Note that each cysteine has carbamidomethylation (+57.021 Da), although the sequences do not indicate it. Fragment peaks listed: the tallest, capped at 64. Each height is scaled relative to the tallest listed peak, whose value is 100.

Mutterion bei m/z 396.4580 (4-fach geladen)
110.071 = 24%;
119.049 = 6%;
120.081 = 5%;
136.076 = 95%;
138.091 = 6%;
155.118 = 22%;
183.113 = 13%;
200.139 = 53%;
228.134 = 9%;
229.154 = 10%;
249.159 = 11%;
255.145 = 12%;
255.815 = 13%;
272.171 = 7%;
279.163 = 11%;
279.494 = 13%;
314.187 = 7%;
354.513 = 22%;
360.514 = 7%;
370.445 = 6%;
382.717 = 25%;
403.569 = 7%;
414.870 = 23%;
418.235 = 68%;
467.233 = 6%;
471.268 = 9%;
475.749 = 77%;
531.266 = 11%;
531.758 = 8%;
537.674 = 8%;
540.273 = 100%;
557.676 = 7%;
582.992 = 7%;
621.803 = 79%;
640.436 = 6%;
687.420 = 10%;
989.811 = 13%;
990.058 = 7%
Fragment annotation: y2 (272.171), y5 (471.268), y6^2 (314.187), y7^2 (382.717), y8^2 (418.235), y8^3 (279.163), y9^2 (475.749), y10^2 (540.273), y10^3 (360.514), y11^2 (621.803), y11^3 (414.870), b2 (228.134), y2-17 (255.145), y9-17^2 (467.233), y10-18^2 (531.266), y10-17^2 (531.758), a2 (200.139), imm H (110.071), imm Y (136.076)
Ranking:
  NLLYEDAHRAGAPR - 0.99
Modifications: none
Chemical formula: C68H107N23O21
Theoretical neutral mass: 1581.8012 Da
From protein: Rho guanine nucleotide exchange factor 10-like protein (ARHGEF10L, Q9HCE6)
Residues: 149-162
Taxon: Homo sapiens
Precursor neutral mass: 1581.803 Da

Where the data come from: Sample organism: Homo sapiens. Sample conditions: method: Q Exactive, LC-MS/MS. The digest was prepared with trypsin. Peptide fragmentation: HCD.